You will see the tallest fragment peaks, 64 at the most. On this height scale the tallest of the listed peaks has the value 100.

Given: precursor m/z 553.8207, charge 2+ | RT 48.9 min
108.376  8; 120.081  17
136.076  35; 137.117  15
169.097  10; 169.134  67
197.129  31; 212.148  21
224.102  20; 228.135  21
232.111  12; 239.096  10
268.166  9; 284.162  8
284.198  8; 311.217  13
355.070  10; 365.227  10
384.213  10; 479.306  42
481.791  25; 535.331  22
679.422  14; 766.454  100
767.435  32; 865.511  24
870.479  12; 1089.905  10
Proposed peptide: GSPVSSLPAVGK[+8.0142], probability 99%
PTMs: a heavy SILAC label on K12
Monoisotopic mass: 1105.6223 Da
Bond coverage: 6 of 11
From protein: AT-rich interactive domain-containing protein 1B (ARID1B, Q8NFD5)
Protein positions: 1154-1165
Species: Homo sapiens
Precursor neutral mass: 1105.627 Da
Labelled peaks: 137.117 is y1-H2O, 169.097 is int(PA), 169.134 is int(PV-CO), 197.129 is int(PV), 212.148 is y2, 224.102 is b3-H2O, 228.135 is int(AVG), 268.166 is int(PAV), 284.162 is int(SPV), 311.217 is y3, 365.227 is y4-NH3, 479.306 is y5, 481.791 is y10++, 679.422 is y7, 766.454 is y8

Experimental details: Source organism: Homo sapiens. Sample details: strain: MKN-74; material: cells; health: stomach cancer; fraction: fraction 7. Digested with trypsin. MS/MS on Q Exactive, fragmentation by HCD.